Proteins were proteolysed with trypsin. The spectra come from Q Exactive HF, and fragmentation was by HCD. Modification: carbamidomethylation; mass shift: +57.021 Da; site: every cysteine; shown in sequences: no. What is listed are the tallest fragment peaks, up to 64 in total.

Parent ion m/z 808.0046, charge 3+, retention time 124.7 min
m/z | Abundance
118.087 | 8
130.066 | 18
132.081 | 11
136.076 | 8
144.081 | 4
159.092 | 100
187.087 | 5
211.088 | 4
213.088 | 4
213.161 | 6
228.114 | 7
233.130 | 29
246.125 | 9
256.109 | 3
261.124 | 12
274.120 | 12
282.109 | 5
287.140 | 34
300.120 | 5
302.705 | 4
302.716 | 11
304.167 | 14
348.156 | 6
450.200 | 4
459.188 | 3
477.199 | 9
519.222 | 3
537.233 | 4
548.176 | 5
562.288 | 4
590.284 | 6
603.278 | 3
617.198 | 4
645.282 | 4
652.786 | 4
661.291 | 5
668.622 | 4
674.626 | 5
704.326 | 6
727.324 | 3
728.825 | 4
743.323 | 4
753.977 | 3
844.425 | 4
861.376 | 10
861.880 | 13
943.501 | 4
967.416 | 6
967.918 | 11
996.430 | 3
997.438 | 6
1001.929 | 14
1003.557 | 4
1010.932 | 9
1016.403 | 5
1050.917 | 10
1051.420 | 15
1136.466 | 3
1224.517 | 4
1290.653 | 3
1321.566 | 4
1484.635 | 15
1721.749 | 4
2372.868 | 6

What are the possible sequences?
1. PYSELNYETSHYPAS[Phospho]PDSWV (confidence 0.99)

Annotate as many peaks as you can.
y_1 (118.087); Imm-Y (136.076); Imm-W (159.092); int. PD (213.088); a_2 (233.130); int. SW-CO (246.125); int. SW-H2O (256.109); b_2 (261.124); int. SW (274.120); int. PDS-H2O (282.109); int. PDS (300.120); y_2 (304.167); b_3 (348.156); b_4-H2O (459.188); b_4 (477.199); int. PAS[Phospho]PD (548.176); a_5 (562.288); b_5 (590.284); y_5 (603.278); b_11^2+ (661.291); b_6 (704.326); b_15-H3PO4^2+ (861.376); b_15-H3PO4^2+ isotope (861.880); b_17-H3PO4^2+ (967.416); b_17-H3PO4^2+ isotope (967.918); b_8 (996.430); b_18-H3PO4^2+ (1010.932); b_17^2+ (1016.403); b_18-H2O^2+ (1050.917); b_18-H2O^2+ isotope (1051.420); b_11 (1321.566); b_12 (1484.635); b_15-H3PO4 (1721.749)

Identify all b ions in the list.
b2, b3, b4, b5, b6, b8, b11, b12 and b17.

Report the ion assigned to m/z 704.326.
m/z 704.326 is labelled b_6, which refers to the first 6 residues (PYSELN), charge 1+.

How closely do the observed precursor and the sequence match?
Error in ppm: +3.4 (calculated m/z 808.0019).